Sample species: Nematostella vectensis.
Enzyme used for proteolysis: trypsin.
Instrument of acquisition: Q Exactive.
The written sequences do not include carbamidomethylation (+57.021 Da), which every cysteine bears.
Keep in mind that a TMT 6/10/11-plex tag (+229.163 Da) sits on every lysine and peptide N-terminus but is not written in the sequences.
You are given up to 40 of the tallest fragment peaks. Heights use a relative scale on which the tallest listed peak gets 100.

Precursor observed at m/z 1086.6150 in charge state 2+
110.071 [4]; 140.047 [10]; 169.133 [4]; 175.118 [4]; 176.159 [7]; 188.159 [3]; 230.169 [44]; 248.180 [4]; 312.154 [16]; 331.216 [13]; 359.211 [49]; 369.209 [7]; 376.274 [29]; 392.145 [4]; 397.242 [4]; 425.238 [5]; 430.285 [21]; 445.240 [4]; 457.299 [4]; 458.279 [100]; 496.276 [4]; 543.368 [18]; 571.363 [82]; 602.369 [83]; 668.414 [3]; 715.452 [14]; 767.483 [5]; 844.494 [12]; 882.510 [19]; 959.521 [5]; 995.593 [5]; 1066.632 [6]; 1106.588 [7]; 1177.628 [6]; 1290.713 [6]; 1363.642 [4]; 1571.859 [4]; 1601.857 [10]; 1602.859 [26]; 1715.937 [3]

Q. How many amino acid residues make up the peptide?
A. Residues: 15.

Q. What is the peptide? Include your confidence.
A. EVIPVDIAFDELPEK (confident, 99%)

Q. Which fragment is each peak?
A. whole tag 230.169; int. PVD 312.154; a1 331.216; b1 359.211; y1 376.274; int. FDE 392.145; int. IPVD 425.238; a2 430.285; b2 458.279; int. PVDIA 496.276; a3 543.368; b3 571.363; y3 602.369; b4 668.414; y4 715.452; b5 767.483; y5 844.494; b6 882.510; y6 959.521; b7 995.593; b8 1066.632; y7 1106.588; y8 1177.628; y9 1290.713; y12 1601.857